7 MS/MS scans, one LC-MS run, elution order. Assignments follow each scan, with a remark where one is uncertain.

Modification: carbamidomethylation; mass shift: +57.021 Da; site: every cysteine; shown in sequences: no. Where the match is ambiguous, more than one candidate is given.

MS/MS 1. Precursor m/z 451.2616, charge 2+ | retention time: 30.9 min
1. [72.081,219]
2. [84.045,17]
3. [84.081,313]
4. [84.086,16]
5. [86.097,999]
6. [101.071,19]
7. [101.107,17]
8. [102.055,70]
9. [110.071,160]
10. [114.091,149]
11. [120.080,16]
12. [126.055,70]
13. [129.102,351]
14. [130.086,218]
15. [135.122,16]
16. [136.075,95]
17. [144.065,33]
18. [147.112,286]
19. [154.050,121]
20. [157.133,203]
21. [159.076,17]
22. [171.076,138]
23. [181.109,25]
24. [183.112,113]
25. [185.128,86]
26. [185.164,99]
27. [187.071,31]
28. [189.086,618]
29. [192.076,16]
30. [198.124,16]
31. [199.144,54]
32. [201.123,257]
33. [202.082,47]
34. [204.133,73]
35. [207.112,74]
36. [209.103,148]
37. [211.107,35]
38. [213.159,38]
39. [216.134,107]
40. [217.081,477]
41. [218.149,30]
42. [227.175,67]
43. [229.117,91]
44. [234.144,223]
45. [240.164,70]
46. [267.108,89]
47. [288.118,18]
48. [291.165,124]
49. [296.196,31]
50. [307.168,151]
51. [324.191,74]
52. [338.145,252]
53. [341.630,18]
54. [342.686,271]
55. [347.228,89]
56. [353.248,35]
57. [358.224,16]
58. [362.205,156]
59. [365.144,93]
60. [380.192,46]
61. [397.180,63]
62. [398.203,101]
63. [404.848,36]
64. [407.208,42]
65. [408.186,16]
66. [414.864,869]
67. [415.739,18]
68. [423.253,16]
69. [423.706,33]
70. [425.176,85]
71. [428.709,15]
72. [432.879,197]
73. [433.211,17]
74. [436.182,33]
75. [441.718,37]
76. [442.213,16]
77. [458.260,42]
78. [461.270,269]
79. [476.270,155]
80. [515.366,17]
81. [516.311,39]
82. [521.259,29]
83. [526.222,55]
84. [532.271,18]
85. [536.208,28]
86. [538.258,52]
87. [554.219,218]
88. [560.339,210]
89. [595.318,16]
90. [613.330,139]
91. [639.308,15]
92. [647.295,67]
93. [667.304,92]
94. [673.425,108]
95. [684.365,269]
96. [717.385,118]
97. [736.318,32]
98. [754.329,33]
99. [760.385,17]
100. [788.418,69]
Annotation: y2 +SK[Label:13C(6)] 240.164 | y3 +I 353.248 | y4 +Y 516.311 | y6 +SN 717.385 | y7 +A 788.418 | b2 +LA 185.128 | y1-H2O 135.122 | y5-NH3 613.330 | y5-NH3^2 307.168 | a2 157.133 | Imm-L/I 86.097 | Imm-Y 136.075
Likeliest peptide: LASNYISK[Label:13C(6)] (0.40)
Precursor neutral mass: 900.509 Da

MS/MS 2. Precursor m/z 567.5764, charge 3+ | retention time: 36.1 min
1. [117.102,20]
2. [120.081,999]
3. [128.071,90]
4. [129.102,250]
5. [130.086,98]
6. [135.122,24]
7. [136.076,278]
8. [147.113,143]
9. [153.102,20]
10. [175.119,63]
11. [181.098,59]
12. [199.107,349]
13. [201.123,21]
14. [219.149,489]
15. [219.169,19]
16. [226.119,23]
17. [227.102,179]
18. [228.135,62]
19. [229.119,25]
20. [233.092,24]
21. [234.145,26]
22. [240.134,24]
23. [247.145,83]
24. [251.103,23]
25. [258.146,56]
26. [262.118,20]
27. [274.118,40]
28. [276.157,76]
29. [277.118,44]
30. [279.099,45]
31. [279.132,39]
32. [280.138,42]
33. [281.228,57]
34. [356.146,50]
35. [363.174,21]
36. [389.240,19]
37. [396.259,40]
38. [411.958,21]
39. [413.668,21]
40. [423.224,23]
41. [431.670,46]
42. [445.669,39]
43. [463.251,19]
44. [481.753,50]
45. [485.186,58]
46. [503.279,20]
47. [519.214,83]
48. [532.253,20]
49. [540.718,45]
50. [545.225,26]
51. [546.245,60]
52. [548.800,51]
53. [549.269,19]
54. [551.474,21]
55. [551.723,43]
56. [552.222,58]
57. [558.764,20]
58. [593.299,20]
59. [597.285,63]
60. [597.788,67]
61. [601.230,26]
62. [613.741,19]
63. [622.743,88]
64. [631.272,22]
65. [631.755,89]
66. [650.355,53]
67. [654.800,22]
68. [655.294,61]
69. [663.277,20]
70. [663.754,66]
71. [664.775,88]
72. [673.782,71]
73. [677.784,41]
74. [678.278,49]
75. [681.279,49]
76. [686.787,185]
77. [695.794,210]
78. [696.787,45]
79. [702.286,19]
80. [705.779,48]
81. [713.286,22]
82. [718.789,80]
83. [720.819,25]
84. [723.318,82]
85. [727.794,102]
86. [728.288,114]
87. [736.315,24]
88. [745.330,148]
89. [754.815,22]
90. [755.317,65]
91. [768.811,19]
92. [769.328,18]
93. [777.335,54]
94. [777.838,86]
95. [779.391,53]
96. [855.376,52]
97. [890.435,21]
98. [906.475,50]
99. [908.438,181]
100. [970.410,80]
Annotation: y1 +K 147.113 | y2 +S 234.145 | y4 +TQ 463.251 | y10^2 613.741 | y11^2 +V 663.277 | y12^2 +E 727.794 | y13^2 +V 777.335 | b2 +FV 247.145 | y1-H2O 129.102 | y1-NH3 130.086 | y11-CH4SO^2 631.272 | y12-CH4SO^2 695.794 | y12-H2O^2 718.789 | y13-CH4SO^2 745.330 | y13-NH3^2 768.811 | a2 219.149 | p-CH4SO^3 546.245 | Imm-F 120.081 | Imm-Y 136.076 | y13^2 iso1 777.838
Likeliest peptide: FVEVM[Oxidation]TEYNATQSK and a calcium ion in place of two protons (+37.947 Da), position not fixed by the fragments (0.50)
Precursor neutral mass: 1699.707 Da

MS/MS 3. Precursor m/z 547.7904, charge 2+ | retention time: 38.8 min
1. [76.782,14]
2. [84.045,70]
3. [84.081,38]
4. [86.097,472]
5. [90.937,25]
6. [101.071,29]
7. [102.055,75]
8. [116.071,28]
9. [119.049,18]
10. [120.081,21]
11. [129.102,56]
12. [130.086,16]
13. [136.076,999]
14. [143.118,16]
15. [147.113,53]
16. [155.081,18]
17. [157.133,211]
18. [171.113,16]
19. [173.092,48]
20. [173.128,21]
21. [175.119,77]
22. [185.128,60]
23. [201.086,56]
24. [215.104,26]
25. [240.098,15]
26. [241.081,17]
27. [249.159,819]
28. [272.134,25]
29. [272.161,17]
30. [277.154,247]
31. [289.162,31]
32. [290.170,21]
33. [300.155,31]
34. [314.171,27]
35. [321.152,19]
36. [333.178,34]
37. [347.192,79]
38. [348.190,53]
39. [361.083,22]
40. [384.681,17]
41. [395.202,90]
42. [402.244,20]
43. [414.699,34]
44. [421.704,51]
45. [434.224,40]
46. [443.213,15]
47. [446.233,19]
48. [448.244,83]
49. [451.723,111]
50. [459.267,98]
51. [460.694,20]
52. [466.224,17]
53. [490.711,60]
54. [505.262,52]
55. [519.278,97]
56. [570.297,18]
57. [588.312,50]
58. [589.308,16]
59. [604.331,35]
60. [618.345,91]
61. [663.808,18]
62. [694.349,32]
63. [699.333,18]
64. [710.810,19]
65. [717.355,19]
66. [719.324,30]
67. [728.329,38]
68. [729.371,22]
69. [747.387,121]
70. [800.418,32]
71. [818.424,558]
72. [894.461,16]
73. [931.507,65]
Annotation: y1 +K 147.113 | y2 +E[Methyl] 290.170 | y3 +G 347.192 | y4 +T 448.244 | y5 +A 519.278 | y6 +V 618.345 | y7 +E 747.387 | y8 +A 818.424 | y9 +L 931.507 | b2 +YL 277.154 | b3 +A 348.190 | y1-H2O 129.102 | y1-NH3 130.086 | y2-H2O 272.161 | y7-H2O 729.371 | y8-H2O 800.418 | a2 249.159 | internal VA-CO 143.118 | internal AT-H2O 155.081 | internal LA-CO 157.133 | internal VA 171.113 | internal AT 173.092 | internal LA 185.128 | internal AE 201.086 | internal AEV 300.155 | internal LAE 314.171 | Imm-E-H2O 84.045 | Imm-K-NH3 84.081 | Imm-L/I 86.097 | Imm-E 102.055 | Imm-Y 136.076
Likeliest peptide: YLAEVATGE[Methyl]K (0.90)
Precursor mass error: +0.6 ppm
Backbone bonds with an ion: 9 of 9
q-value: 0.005
Organism: Mus musculus
Precursor neutral mass: 1093.566 Da

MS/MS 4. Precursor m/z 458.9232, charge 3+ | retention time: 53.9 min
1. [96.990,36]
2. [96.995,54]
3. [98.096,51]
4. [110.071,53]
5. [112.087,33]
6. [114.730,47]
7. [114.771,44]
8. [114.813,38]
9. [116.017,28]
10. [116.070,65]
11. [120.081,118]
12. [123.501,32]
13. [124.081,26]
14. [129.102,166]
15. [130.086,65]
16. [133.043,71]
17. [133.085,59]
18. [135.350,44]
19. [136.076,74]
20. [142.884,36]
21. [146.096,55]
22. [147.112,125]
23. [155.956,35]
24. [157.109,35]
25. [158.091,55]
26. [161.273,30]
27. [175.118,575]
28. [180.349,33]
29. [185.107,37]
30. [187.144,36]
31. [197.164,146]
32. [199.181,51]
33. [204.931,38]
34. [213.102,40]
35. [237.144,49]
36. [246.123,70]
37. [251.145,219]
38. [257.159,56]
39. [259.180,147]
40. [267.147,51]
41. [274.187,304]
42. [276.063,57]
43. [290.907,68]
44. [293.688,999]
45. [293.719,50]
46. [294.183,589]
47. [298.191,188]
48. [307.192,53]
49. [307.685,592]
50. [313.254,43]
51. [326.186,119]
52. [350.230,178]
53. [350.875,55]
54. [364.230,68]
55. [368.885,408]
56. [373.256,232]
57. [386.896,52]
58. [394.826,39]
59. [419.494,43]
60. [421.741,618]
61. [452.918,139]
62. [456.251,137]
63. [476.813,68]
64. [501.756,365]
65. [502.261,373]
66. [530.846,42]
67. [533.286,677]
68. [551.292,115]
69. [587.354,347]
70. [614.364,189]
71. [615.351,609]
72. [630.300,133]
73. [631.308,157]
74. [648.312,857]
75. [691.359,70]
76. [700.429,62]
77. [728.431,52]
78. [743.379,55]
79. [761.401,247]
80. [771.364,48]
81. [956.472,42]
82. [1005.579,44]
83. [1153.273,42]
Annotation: -
Likeliest peptide: unknown
Precursor neutral mass: 1373.748 Da

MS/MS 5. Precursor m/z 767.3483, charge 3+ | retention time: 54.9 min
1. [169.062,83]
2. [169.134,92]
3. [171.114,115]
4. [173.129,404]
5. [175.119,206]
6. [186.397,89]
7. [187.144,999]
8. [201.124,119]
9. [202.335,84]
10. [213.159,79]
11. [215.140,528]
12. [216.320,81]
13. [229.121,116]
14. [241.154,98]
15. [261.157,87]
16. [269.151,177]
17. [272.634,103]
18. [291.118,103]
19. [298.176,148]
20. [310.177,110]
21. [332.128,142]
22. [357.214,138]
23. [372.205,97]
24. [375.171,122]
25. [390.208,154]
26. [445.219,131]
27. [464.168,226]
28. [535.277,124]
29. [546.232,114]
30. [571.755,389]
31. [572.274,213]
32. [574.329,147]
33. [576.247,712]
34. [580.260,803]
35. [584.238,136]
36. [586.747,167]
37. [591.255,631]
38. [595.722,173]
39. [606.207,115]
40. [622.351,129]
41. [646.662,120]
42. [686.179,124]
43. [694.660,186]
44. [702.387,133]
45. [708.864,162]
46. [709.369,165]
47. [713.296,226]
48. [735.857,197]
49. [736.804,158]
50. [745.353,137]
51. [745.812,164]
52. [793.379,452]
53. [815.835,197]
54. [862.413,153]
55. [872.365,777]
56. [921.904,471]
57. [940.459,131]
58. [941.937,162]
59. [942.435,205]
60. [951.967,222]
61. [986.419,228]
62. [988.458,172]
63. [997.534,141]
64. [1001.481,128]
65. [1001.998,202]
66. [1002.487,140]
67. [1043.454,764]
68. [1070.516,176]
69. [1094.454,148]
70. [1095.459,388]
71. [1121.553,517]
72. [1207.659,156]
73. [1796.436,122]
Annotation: y1 +R 175.119 | y3 +SQ 390.208 | y5 +AL 574.329 | y6 +Q 702.387 | y7 +C 862.413 | y13^2 815.835 | y14^2 +L 872.365 | y15^2 +V 921.904 | y17^2 +DQ 1043.454 | b2 +TL 215.140 | y3-H2O 372.205 | a2 187.144
Likeliest peptide: TLDQVLEDVDQCCQALSQR and a sodium ion in place of a proton (+21.982 Da), position not fixed by the fragments (0.90)
Organism: Mus musculus
Precursor neutral mass: 2299.023 Da

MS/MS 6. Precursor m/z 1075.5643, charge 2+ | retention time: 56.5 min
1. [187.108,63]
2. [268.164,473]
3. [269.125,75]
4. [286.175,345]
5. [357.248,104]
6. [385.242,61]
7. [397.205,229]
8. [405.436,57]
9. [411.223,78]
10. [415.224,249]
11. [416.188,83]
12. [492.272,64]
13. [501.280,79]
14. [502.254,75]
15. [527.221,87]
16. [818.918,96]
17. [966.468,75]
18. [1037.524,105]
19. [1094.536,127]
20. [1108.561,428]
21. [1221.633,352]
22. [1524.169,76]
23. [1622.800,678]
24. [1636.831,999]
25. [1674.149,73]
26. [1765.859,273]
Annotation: y3 +PE[Methyl]R 415.224 | y4 +S 502.254 | y9 1037.524 | y10 +A 1108.561 | y11 +I 1221.633 | y15 1636.831 | y15^2 818.918 | y16 +E 1765.859 | b2 +VS 187.108 | b3 +V 286.175 | b4 +V 385.242 | b3-H2O 268.164 | a4 357.248 | internal PGN 269.125 | internal PGNF 416.188
Likeliest peptide: VSVVEPGNFIAATSLYSPE[Methyl]R (0.40)
Precursor neutral mass: 2149.114 Da

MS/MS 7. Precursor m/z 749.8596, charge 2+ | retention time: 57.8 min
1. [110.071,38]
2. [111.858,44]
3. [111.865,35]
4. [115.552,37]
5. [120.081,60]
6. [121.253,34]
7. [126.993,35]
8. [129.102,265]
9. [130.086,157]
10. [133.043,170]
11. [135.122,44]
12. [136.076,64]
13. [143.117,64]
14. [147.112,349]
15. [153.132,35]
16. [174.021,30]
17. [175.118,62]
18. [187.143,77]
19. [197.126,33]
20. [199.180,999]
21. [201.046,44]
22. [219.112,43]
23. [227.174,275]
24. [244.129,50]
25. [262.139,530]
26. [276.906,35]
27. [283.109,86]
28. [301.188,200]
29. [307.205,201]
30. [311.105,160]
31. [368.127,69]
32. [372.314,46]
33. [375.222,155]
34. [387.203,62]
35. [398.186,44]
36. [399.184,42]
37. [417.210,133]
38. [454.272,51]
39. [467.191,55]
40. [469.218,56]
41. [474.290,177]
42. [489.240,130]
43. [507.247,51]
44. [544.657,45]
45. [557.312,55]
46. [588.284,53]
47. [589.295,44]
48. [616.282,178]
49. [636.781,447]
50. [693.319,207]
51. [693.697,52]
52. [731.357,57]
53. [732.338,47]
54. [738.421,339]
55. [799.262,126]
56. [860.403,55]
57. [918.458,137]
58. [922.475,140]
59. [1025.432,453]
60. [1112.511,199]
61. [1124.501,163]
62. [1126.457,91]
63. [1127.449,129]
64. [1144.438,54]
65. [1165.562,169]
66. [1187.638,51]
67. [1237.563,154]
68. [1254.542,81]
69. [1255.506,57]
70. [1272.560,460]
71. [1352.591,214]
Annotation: y1 +K 147.112 | y2 +D 262.139 | y3 +L 375.222 | y4 +V 474.290 | y9 1112.511 | y10 +C 1272.560 | y10^2 636.781 | y11^2 +I 693.319 | b2 +LI 227.174 | b3 +C 387.203 | b8 1025.432 | b9 +V 1124.501 | y1-H2O 129.102 | y1-NH3 130.086 | y2-H2O 244.129 | y10-H2O 1254.542 | a2 199.180 | Imm-C(cam) 133.043
Likeliest peptide: LICCDILDVLDK plus a sodium ion in place of a proton (+21.982 Da), site not determined (0.90)
Organism: Mus musculus
Precursor neutral mass: 1497.705 Da

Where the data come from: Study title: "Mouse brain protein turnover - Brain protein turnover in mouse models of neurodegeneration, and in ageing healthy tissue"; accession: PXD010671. The sample was obtained from Mus musculus. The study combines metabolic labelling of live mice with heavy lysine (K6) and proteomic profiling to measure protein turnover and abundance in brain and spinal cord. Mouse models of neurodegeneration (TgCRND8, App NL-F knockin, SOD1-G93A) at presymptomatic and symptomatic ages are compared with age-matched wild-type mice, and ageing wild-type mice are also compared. Mice fed 13C6-lysine diet for 6-8 days; tissue fractionated, proteins detergent-extracted, SDS-PAGE, 16 gel slices in-gel trypsin digested; nanoLC C18 120 min gradient, Q Exactive Plus DDA HCD; SILAM turnover and label-free quantification in MaxQuant. Sample conditions: medium: heavy lysine (13C6-lysine) diet. Digestion: trypsin. These are HCD spectra.